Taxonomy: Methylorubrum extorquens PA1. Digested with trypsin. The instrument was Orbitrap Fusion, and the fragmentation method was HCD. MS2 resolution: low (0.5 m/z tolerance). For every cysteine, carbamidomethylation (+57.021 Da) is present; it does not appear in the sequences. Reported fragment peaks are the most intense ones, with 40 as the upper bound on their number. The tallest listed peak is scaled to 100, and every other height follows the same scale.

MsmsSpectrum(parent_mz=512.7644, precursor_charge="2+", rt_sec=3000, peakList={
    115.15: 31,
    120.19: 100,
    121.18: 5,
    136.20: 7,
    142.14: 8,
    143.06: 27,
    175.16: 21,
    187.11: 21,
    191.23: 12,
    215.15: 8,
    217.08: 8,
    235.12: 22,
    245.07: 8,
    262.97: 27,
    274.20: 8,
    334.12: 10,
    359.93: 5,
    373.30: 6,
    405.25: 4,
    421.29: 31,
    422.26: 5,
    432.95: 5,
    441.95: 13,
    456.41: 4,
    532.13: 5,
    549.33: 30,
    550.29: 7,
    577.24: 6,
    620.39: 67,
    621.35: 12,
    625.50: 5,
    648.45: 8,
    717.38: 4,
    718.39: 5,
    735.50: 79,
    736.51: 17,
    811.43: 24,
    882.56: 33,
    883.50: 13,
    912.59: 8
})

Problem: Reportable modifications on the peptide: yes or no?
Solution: No, none.

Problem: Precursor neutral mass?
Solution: 1023.514 Da, where the mass equals 2 times (m/z − 1.00728).

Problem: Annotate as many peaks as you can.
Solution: 175.16 [y1]; 274.20 [y2]; 421.29 [y3]; 549.33 [y4]; 620.39 [y5]; 735.50 [y6]; 882.56 [y7]; 441.95 [y7++]; 143.06 [b2]; 405.25 [b4]; 717.38 [y6-H2O]; 718.39 [y6-NH3]; 115.15 [a2]; 120.19 [Imm-F]; 422.26 [y3 M+1]; 550.29 [y4 M+1]; 621.35 [y5 M+1]; 736.51 [y6 M+1]; 883.50 [y7 M+1]

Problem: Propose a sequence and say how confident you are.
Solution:
- AAFDAQFVR, probability 99%

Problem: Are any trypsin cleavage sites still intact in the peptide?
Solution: No, none.

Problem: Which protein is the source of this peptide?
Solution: Cation/acetate symporter ActP (KEC54_14490, A0AAX3W925), residues 540 to 548 (other genes whose proteins hold it: 1).